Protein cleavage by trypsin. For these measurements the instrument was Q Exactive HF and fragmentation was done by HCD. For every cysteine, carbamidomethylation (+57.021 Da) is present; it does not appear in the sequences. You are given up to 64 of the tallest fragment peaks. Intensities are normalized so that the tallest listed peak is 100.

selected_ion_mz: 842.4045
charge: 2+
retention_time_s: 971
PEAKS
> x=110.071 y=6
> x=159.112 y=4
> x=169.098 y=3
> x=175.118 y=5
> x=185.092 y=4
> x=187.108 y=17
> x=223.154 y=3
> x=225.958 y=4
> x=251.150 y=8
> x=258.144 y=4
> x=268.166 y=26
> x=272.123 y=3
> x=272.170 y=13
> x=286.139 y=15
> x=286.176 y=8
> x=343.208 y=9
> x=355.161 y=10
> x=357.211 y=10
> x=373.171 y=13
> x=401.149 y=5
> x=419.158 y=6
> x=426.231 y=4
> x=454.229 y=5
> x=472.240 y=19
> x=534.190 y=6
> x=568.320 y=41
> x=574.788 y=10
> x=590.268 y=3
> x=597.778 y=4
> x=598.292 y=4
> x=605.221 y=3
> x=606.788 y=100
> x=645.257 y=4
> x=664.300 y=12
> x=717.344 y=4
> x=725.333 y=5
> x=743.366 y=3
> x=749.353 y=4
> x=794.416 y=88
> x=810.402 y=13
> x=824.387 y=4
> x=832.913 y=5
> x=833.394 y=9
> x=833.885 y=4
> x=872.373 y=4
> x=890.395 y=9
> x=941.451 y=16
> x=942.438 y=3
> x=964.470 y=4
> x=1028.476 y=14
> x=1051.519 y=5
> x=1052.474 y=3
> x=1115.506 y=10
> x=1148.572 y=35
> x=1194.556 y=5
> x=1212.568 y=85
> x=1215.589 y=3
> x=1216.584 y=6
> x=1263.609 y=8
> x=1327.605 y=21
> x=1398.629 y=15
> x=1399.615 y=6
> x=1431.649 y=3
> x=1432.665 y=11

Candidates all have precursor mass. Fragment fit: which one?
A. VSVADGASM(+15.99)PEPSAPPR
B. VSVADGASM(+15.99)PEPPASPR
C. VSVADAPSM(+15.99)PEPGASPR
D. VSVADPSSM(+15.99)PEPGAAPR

Candidate D, VSVADPSSM(+15.99)PEPGAAPR.

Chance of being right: 0.99
Fragment assignments:
m/z 159.112: a2
m/z 169.098: b2-H2O
m/z 175.118: y1
m/z 185.092: int. PS
m/z 187.108: b2
m/z 258.144: int. SVA
m/z 268.166: b3-H2O
m/z 272.123: int. PSS
m/z 272.170: y2
m/z 286.139: int. VAD
m/z 286.176: b3
m/z 343.208: y3
m/z 355.161: int. EPGA
m/z 357.211: b4
m/z 373.171: int. SVAD
m/z 419.158: int. PSSM(+15.99)
m/z 454.229: b5-H2O
m/z 472.240: b5
m/z 568.320: y6
m/z 574.788: y12-CH4SO²⁺
m/z 597.778: y12-H2O²⁺
m/z 606.788: y12²⁺
m/z 645.257: int. PSSM(+15.99)PE
m/z 664.300: y13²⁺
m/z 749.353: y15²⁺
m/z 794.416: y8
m/z 810.402: precursor-CH4SO²⁺
m/z 833.394: precursor-H2O²⁺
m/z 833.885: precursor-NH3²⁺
m/z 872.373: b9-H2O
m/z 890.395: b9
m/z 941.451: y9
m/z 1028.476: y10
m/z 1051.519: y11-CH4SO
m/z 1115.506: y11
m/z 1148.572: y12-CH4SO
m/z 1194.556: y12-H2O
m/z 1212.568: y12
m/z 1327.605: y13
m/z 1398.629: y14